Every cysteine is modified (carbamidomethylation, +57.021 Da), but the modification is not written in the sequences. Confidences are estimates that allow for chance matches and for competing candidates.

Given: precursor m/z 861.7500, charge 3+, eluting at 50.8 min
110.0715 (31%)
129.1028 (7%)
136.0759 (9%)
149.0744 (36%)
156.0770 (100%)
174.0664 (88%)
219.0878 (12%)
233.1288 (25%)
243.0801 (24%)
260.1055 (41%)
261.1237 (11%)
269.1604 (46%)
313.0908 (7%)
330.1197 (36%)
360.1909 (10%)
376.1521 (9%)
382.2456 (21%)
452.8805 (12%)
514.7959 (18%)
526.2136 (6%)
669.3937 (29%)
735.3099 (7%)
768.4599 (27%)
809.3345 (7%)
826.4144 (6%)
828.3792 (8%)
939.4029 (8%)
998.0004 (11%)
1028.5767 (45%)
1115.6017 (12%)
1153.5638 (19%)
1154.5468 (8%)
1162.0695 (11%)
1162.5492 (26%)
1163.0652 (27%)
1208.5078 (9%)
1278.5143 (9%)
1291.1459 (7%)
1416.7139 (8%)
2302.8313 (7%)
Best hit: MQW(ox)QNVEHVGDQSPYVTSVILH
Assignment confidence: more likely than not
Also possible: MQWQNVEH(ox)VGDQSPYVTSVILH (less likely)
These differ only in where the modification sits.
Protein match: Vacuolar protein sorting-associated protein 53 homolog (VPS53, Q5VIR6); Position in protein: 623-644; Precursor neutral mass: 2582.228 Da
What each peak is, taking the likeliest candidate: 110.0715 [imm H] | 136.0759 [imm Y] | 156.0770 [y1] | 233.1288 [int PY-CO] | 243.0801 [b2-NH3] | 260.1055 [b2] | 261.1237 [int PY] | 269.1604 [y2] | 360.1909 [int PYV] | 382.2456 [y3] | 514.7959 [y9^2] | 669.3937 [y6] | 768.4599 [y7] | 826.4144 [y15^2] | 1028.5767 [y9] | 1115.6017 [y10] | 1153.5638 [y20-H2O^2] | 1162.5492 [y20^2] | 1208.5078 [b10-NH3]

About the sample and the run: This one is from Homo sapiens. The experiment used HCD for fragmentation.